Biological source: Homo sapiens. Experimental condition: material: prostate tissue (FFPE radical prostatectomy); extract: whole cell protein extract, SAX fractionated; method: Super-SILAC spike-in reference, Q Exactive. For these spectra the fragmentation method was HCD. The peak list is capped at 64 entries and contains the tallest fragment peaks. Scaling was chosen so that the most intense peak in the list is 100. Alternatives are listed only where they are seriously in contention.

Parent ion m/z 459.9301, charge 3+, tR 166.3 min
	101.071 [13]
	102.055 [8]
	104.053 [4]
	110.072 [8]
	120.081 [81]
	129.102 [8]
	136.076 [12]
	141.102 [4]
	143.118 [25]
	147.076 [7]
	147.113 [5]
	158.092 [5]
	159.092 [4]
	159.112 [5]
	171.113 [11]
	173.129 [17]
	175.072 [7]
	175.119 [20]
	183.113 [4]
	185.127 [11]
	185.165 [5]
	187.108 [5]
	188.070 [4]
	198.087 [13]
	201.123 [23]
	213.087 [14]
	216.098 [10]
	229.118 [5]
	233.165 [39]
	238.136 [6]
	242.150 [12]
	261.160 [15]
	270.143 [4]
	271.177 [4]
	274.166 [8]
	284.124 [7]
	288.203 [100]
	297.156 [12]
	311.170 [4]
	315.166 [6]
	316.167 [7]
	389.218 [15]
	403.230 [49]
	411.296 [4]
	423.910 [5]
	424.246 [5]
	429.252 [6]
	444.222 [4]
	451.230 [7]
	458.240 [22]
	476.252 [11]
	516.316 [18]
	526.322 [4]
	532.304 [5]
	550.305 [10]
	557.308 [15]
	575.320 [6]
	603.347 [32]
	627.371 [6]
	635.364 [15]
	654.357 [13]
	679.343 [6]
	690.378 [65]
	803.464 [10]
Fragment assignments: immonium Q (101.071), immonium F (120.081), internal-SS-CO (147.076), y(1)-NH3 (158.092), internal-SV-CO (159.112), internal-LS-CO (173.129), internal-SS (175.072), y(1) (175.119), internal-LS-H2O (183.113), internal-SV (187.108), internal-QS-H2O (198.087), internal-LS (201.123), internal-QS (216.098), internal-ID (229.118), a(2) (233.165), internal-IQ (242.150), b(2) (261.160), y(2)-NH3 (271.177), y(2) (288.203), internal-QSV-H2O (297.156), internal-QSV (315.166), b(3) (389.218), y(3) (403.230), b(4)-H2O (458.240), b(4) (476.252), y(4) (516.316), y(10)-H2O++ (550.305), b(5)-H2O (557.308), b(5) (575.320), y(5) (603.347), y(6) (690.378), y(7) (803.464)
Plausible peptides: {"FIQSVLSSIDLR": 0.99}
Elemental formula: C62H104N16O19
Error: +1.5 ppm
Cleavages seen: 10 of 11
Source protein: Phosphoglucomutase-like protein 5 (PGM5, Q15124)
Position in protein: 44-55
Organism: Homo sapiens
Precursor neutral mass: 1376.768 Da
Residues whose order the peaks leave open: F1-I2